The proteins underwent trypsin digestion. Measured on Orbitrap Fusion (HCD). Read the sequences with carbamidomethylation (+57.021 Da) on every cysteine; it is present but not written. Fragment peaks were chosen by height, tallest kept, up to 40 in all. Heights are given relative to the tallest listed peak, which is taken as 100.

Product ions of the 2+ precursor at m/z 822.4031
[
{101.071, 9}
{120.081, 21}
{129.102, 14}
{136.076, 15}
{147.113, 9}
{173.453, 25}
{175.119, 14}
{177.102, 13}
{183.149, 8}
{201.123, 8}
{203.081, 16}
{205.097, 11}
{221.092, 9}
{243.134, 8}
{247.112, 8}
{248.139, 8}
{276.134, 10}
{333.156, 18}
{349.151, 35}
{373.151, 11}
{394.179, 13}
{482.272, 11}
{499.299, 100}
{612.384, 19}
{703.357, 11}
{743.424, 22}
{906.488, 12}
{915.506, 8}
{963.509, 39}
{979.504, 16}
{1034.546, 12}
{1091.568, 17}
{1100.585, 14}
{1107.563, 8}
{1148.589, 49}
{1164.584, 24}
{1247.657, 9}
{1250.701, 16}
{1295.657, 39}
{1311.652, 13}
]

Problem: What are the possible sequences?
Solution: GFQFGGAGYM(ox)IPNIR
How sure: confident, 99%
Other contenders: n/a

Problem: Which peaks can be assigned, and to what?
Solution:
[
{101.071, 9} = immonium Q
{120.081, 21} = immonium F
{129.102, 14} = unassigned
{136.076, 15} = immonium Y
{147.113, 9} = unassigned
{173.453, 25} = unassigned
{175.119, 14} = y_1
{177.102, 13} = a_2
{183.149, 8} = unassigned
{201.123, 8} = unassigned
{203.081, 16} = unassigned
{205.097, 11} = b_2
{221.092, 9} = unassigned
{243.134, 8} = unassigned
{247.112, 8} = unassigned
{248.139, 8} = unassigned
{276.134, 10} = unassigned
{333.156, 18} = b_3
{349.151, 35} = internal-GAGY
{373.151, 11} = unassigned
{394.179, 13} = unassigned
{482.272, 11} = y_4-17
{499.299, 100} = y_4
{612.384, 19} = y_5
{703.357, 11} = unassigned
{743.424, 22} = unassigned
{906.488, 12} = unassigned
{915.506, 8} = y_8-64
{963.509, 39} = unassigned
{979.504, 16} = y_8
{1034.546, 12} = unassigned
{1091.568, 17} = unassigned
{1100.585, 14} = y_11-64
{1107.563, 8} = y_10
{1148.589, 49} = unassigned
{1164.584, 24} = y_11
{1247.657, 9} = y_12-64
{1250.701, 16} = unassigned
{1295.657, 39} = unassigned
{1311.652, 13} = y_12
]

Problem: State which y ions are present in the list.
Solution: y1, y4, y5, y8, y10, y11 and y12.